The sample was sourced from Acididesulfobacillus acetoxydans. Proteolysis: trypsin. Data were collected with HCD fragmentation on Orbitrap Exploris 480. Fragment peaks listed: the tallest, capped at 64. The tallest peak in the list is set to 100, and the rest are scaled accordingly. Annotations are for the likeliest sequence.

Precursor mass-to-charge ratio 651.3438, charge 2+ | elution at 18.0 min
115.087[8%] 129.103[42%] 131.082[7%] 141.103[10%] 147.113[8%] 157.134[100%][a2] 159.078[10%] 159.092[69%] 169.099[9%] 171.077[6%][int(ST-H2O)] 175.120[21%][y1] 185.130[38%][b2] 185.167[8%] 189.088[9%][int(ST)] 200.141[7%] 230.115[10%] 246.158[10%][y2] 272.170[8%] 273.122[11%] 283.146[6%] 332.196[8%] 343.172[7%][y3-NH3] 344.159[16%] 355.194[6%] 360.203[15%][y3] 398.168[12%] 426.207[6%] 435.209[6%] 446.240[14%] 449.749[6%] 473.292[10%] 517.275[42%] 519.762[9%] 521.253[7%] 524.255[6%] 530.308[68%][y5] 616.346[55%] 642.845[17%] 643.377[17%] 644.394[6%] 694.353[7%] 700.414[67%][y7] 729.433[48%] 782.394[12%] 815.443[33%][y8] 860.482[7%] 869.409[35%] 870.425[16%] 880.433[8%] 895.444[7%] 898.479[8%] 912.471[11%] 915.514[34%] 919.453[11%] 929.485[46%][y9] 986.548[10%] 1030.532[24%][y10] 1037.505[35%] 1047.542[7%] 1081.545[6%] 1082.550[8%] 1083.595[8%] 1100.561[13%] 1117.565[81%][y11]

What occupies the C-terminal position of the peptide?
Arginine, written R.

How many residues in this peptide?
Peptide length = 13 residues.

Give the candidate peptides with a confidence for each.
AISTNDGLGLNAR (prob. 99%)

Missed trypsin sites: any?
No, none.